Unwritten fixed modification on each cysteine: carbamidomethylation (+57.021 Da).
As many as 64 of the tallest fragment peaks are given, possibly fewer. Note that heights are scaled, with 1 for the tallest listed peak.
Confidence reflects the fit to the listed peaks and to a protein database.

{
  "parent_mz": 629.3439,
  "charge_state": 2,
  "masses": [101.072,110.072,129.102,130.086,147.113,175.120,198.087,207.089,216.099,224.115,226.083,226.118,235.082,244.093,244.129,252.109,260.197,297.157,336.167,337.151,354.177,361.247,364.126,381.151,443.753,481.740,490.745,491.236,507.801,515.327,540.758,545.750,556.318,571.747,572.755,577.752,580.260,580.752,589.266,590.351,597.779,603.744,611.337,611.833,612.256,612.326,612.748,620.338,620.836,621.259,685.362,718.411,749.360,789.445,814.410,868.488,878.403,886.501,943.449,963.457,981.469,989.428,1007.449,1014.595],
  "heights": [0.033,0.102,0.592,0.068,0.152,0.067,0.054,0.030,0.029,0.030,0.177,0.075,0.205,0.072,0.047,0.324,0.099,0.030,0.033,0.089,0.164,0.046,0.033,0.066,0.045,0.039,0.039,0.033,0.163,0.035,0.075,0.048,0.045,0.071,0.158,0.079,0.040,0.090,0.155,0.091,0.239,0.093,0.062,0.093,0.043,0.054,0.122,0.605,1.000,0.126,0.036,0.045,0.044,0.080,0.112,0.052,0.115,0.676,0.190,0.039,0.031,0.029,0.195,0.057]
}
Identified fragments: y1 +K = 147.11 | y2 +L = 260.20 | y3 +T = 361.25 | y6 +GTA = 590.35 | y7 +Q = 718.41 | y8 +A = 789.45 | y9 +P = 886.50 | y9 2+ = 443.75 | y10 +K = 1014.60 | y10 2+ = 507.80 | b2 +QD = 244.09 | y1-H2O = 129.10 | y1-NH3 = 130.09 | y9-H2O = 868.49 | b2-H2O = 226.08 | b3-H2O = 354.18 | b10-NH3 = 981.47 | b10-H2O 2+ = 490.75 | b10-NH3 2+ = 491.24 | a1 = 101.07 | a2 = 216.10 | p-H2O 2+ = 620.34 | p-NH3 2+ = 620.84 | DK internal = 244.13 | PAQ internal = 297.16
Top hit: QDKPAQGTATLK
Estimated confidence: very high, 99%
Elemental formula: C53H92N16O19; Precursor error: +0.6 ppm; Species: Burkholderia thailandensis; Precursor neutral mass: 1256.673 Da; Order not shown by the fragments: Q1-D2, G7-A9

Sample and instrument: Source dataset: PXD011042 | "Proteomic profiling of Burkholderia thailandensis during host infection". Species listed for the study: Homo sapiens and Burkholderia thailandensis. The proteins were cleaved with trypsin. Data were collected on Q Exactive.